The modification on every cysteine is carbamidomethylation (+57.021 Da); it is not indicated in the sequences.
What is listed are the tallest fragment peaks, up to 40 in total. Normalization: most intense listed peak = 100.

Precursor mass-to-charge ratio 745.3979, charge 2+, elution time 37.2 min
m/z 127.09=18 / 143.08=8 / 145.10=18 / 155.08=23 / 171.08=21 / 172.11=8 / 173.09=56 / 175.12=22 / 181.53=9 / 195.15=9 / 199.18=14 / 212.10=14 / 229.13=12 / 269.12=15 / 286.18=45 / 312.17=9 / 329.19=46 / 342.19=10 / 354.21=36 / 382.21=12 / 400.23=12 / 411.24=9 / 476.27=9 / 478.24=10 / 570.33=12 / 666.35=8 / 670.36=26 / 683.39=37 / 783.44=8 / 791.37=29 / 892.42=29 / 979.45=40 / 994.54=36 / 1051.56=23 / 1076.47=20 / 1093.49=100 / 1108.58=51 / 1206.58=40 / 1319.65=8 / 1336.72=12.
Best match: GPGGLGGPGGLGGAGVPGR [0.99]
Formula: C63H104N22O20
Monoisotopic mass: 1488.7797 Da
Backbone bonds with an ion: 10 of 18
Measured neutral mass: 1488.781 Da
Peptide ends: one end was not made by the enzyme
Order taken from the database: G1-P2, P8-G10, G12-V16, P17-G18
Annotated peaks:
1108.58	y14
329.19	y3
354.21	a5
994.54	y12
670.36	y8
1051.56	y13
155.08	b2
175.12	y1
127.09	a2
269.12	b4
212.10	b3
382.21	b5
478.24	b7-H2O
312.17	y3-NH3
411.24	y4-NH3
783.44	y9

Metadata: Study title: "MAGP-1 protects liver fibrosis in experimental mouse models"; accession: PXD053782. The sample is from Mus musculus. Sample conditions: material: liver extracellular matrix scaffold; genotype: wild type (Mfap2+/+ littermate); treatment: carbon tetrachloride (CCl4) injection; time: 8 weeks of CCl4; extract: decellularized insoluble matrix, in-solution digest. Digestion protease: trypsin. Spectra were recorded on LTQ Orbitrap Elite using HCD fragmentation.